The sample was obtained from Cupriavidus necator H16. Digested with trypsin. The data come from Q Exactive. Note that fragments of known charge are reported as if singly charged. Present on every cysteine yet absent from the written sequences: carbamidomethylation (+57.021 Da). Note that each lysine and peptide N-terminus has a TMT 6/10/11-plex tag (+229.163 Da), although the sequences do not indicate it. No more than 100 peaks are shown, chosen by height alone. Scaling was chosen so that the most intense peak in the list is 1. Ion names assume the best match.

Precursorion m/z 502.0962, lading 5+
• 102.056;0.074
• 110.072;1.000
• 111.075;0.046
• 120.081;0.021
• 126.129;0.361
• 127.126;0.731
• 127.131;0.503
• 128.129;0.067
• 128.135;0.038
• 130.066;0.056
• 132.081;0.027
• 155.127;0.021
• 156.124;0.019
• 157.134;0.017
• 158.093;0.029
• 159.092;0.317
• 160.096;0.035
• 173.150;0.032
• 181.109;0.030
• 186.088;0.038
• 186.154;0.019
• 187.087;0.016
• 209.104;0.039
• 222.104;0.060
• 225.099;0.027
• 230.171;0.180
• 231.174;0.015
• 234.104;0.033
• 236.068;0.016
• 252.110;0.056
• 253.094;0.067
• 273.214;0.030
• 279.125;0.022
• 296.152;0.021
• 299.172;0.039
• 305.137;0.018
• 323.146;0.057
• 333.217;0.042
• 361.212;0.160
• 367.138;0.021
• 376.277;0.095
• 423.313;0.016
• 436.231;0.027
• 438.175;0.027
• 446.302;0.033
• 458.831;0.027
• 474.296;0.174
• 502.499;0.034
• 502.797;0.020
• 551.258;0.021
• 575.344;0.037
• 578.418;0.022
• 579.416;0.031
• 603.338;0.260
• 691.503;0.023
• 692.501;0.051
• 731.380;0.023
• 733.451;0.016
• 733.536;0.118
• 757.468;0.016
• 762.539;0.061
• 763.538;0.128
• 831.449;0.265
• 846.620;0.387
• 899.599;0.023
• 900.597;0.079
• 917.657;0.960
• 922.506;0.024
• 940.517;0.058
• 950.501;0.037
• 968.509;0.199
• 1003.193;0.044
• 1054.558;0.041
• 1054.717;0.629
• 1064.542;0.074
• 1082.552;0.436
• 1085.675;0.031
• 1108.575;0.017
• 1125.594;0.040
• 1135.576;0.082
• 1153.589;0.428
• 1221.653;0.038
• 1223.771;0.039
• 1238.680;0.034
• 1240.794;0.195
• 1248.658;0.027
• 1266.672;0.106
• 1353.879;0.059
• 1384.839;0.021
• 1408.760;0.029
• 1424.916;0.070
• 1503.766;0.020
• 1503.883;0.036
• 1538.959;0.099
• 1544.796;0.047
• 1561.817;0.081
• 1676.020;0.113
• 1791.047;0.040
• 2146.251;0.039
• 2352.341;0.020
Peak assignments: 376.277 (y(1) +K) | 733.536 (y(2) +K) | 846.620 (y(3) +L) | 917.657 (y(4) +A) | 1054.717 (y(5) +H) | 1240.794 (y(6) +W) | 1353.879 (y(7) +L) | 1424.916 (y(8) +A) | 1538.959 (y(9) +N) | 1676.020 (y(10) +H) | 1791.047 (y(11) +D) | 2146.251 (y(14) +IEL) | 361.212 (b(1) +M) | 474.296 (b(2) +I) | 603.338 (b(3) +E) | 831.449 (b(5) +LD) | 968.509 (b(6) +H) | 1082.552 (b(7) +N) | 1153.589 (b(8) +A) | 1266.672 (b(9) +L) | 1223.771 (y(6)-NH3) | 950.501 (b(6)-H2O) | 1064.542 (b(7)-H2O) | 1135.576 (b(8)-H2O) | 1248.658 (b(9)-H2O) | 333.217 (a(1)) | 446.302 (a(2)) | 575.344 (a(3)) | 940.517 (a(6)) | 1054.558 (a(7)) | 1125.594 (a(8)) | 1238.680 (a(9)) | 158.093 (internal NA-CO) | 181.109 (internal HA-CO) | 186.088 (internal NA) | 209.104 (internal HA) | 225.099 (internal DH-CO) | 252.110 (internal HN) | 253.094 (internal DH) | 299.172 (internal NAL) | 323.146 (internal HNA) | 367.138 (internal DHN) | 436.231 (internal HNAL) | 438.175 (internal DHNA) | 102.056 (immonium E) | 110.072 (immonium H) | 159.092 (immonium W) | 230.171 (intact tag) | 126.129 (tag reporter) | 127.126 (tag reporter) | 127.131 (tag reporter) | 128.129 (tag reporter) | 128.135 (tag reporter) | 111.075 (immonium H isotope) | 160.096 (immonium W isotope) | 231.174 (intact tag isotope)
Peptide matches: {"MIELDHNALWHALKK": 0.99}
Modifications: only the fixed ones; Elemental formula: C107[13C]12H191N26[15N]3O27S; Monoisotopic mass: 2505.4499 Da; Bond coverage: 14 of 14; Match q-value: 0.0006; Protein: Large ribosomal subunit protein bL25 (rplY, Q0KEP9); Precursor neutral mass: 2505.445 Da; Order not shown by the fragments: none